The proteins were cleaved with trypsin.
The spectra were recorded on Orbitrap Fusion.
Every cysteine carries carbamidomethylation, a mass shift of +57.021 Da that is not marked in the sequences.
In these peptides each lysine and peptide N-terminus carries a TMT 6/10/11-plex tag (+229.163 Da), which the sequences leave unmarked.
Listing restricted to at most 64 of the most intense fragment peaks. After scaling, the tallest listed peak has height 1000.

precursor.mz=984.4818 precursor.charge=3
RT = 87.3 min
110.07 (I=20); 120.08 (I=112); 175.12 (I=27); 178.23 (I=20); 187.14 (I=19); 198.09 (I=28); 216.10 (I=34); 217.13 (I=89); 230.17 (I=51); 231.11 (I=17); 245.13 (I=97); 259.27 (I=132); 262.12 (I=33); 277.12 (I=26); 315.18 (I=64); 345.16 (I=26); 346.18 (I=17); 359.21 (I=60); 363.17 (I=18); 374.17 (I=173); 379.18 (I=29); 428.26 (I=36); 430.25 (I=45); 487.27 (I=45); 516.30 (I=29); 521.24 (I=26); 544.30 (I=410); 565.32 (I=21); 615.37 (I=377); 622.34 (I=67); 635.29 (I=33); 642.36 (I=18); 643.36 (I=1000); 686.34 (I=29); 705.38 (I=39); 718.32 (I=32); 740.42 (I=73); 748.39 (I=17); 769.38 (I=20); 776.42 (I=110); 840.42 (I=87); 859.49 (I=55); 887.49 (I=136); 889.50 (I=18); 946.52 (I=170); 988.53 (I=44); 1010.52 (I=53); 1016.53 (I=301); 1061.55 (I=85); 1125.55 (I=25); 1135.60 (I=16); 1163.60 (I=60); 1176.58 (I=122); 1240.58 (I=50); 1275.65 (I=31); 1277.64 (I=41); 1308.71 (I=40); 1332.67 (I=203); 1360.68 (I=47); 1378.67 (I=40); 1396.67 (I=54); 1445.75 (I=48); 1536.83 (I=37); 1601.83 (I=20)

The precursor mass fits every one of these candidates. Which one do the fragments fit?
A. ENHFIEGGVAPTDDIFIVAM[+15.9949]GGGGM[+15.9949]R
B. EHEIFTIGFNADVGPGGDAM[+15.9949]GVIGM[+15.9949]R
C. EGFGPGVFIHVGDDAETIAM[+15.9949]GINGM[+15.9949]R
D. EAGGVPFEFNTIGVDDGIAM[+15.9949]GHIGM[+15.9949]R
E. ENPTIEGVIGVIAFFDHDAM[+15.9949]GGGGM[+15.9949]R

EAGGVPFEFNTIGVDDGIAM[+15.9949]GHIGM[+15.9949]R, option D. Per candidate, the matched b and y ions number 3 for A, 3 for B, 3 for C, 13 for D and 3 for E.

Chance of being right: 0.99
Peaks accounted for: 643.36 -> b5, 544.30 -> b4, 615.37 -> a5, 1016.53 -> b8, 374.17 -> PFE internal, 887.49 -> b7, 120.08 -> immonium F, 245.13 -> PF internal, 217.13 -> PF-CO internal, 840.42 -> y8-CH4SO, 740.42 -> b6, 622.34 -> y6-CH4SO, 315.18 -> y3-CH4SO, 1163.60 -> b9, 359.21 -> b1, 859.49 -> a7, 1396.67 -> y14-CH4SO, 1010.52 -> y10-CH4SO, 230.17 -> whole tag, 1240.58 -> y12-CH4SO, 1360.68 -> b11-H2O, 487.27 -> b3, 430.25 -> b2, 988.53 -> a8, 1277.64 -> b10, 428.26 -> y4-CH4SO, 216.10 -> NT internal, 262.12 -> FN internal, 635.29 -> PFEFN internal, 379.18 -> y3, 686.34 -> y6, 516.30 -> a4, 198.09 -> NT-H2O internal, 175.12 -> y1, 521.24 -> PFEF internal, 345.16 -> FNT-H2O internal, 277.12 -> FE internal, 1125.55 -> y11-CH4SO, 565.32 -> y5-CH4SO, 769.38 -> y7-CH4SO, 110.07 -> immonium H, 363.17 -> FNT internal, 1135.60 -> a9